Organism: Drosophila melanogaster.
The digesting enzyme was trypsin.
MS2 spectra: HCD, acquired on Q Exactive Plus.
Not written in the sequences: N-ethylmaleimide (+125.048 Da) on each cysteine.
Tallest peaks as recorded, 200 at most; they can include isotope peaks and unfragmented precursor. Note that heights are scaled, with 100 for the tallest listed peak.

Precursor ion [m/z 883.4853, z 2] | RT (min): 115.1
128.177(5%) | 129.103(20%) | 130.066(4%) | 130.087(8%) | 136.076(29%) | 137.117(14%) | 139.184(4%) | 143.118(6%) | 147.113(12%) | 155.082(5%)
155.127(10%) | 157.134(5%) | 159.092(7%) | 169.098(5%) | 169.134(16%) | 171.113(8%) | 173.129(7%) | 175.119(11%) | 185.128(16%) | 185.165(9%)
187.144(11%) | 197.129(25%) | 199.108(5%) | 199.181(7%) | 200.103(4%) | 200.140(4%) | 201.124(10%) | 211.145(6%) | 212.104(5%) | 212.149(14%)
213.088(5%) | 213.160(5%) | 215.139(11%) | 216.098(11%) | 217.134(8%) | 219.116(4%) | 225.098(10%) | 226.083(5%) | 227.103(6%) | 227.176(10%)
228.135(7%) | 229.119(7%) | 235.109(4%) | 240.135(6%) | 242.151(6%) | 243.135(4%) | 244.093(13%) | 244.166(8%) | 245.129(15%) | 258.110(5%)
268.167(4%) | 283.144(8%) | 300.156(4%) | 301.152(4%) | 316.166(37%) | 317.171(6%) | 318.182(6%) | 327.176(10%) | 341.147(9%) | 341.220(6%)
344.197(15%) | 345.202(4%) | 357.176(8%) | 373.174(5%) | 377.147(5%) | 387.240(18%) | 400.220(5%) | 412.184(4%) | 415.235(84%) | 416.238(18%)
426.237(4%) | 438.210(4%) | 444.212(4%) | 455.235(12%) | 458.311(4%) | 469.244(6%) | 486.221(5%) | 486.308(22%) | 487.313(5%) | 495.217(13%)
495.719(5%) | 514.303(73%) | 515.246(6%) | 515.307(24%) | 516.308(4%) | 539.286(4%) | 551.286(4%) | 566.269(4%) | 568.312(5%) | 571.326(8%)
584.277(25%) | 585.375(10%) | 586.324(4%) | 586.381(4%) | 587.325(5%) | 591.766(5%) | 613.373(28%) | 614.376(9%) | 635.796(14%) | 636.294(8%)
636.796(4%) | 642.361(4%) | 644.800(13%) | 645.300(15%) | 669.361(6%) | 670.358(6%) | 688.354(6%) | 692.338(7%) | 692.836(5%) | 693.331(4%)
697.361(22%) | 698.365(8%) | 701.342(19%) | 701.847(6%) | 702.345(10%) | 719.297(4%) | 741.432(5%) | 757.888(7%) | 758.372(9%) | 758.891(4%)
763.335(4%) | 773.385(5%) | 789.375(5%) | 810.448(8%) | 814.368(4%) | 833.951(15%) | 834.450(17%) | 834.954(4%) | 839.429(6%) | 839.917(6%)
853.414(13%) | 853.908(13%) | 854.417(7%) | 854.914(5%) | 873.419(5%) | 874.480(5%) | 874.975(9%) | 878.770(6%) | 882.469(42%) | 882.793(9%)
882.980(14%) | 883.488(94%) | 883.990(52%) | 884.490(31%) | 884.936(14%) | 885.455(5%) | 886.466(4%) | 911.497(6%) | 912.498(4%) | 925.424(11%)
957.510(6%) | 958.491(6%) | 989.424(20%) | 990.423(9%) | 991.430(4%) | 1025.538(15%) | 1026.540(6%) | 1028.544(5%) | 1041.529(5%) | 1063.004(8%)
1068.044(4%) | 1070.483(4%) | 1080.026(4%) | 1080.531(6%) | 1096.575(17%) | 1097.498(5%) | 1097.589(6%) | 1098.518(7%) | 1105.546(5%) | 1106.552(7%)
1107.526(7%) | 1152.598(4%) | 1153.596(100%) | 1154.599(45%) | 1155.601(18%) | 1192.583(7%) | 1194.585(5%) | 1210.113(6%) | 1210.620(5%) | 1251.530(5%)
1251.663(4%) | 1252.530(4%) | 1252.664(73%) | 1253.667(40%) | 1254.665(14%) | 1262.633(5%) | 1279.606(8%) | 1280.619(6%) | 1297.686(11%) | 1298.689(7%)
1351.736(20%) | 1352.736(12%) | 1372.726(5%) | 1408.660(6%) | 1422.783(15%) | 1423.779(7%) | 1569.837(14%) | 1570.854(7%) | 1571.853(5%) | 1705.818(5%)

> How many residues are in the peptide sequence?
Peptide length = 17 residues.

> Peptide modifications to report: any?
Yes. Modification entry: a heavy SILAC label on K17.

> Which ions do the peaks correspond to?
  1153.596 y(11)
  883.488 precursor^2
  415.235 b(4)
  1252.664 y(12)
  514.303 b(5)
  883.990 precursor^2+i
  1154.599 y(11)+i
  1253.667 y(12)+i
  316.166 internal PFA
  884.490 precursor^2+2i
  613.373 b(6)
  584.277 y(5)
  197.129 b(2)
  515.307 b(5)+i
  697.361 y(6)
  486.308 a(5)
  1351.736 y(13)
  387.240 a(4)
  1155.601 y(11)+2i
  416.238 b(4)+i
  834.450 y(16)^2+i
  1096.575 y(10)
  169.134 a(2)
  1422.783 y(14)
  344.197 b(3)
  833.951 y(16)^2
  245.129 internal PF
  1025.538 y(9)
  137.117 y(1)-H2O
  1569.837 y(15)
  212.149 y(2)
  1254.665 y(12)+2i
  244.093 internal QD
  1352.736 y(13)+i
  455.235 y(4)
  216.098 internal NT
  215.139 internal TI
  187.144 internal TI-CO
  155.127 y(1)
  585.375 a(6)
  227.176 internal II
  327.176 y(3)
  874.975 precursor-NH3^2
  614.376 b(6)+i
  698.365 y(6)+i
  810.448 y(7)
  571.326 internal PFAVVG
  171.113 internal AV
  217.134 internal PF-CO
  199.181 internal II-CO
  1570.854 y(15)+i
  1423.779 y(14)+i
  228.135 internal VGA
  1026.540 y(9)+i
  911.497 y(8)
  143.118 internal AV-CO
  318.182 internal FAV
  317.171 internal PFA+i
  487.313 a(5)+i
  1571.853 y(15)+2i
  741.432 b(8)
  486.221 internal IEQD
  258.110 internal EQ
  400.220 internal ANTI
  874.480 precursor-H2O^2
  345.202 b(3)+i
  566.269 y(5)-H2O
  243.135 internal IE
  834.954 y(16)^2+2i
  219.116 internal FA
  912.498 y(8)+i
  516.308 b(5)+2i
  438.210 y(4)-NH3
  586.381 a(6)+i

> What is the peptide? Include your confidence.
#1 VPFAVVGANTIIEQDGK[+8.0142] (99%)

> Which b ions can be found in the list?
b2, b3, b4, b5, b6 and b8.

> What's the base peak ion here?
m/z 1153.596, ion y(11), the last 11 residues (GANTIIEQDGK), charge 1+.

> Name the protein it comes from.
Protein peanut (pnut, P40797), residues 339 to 355.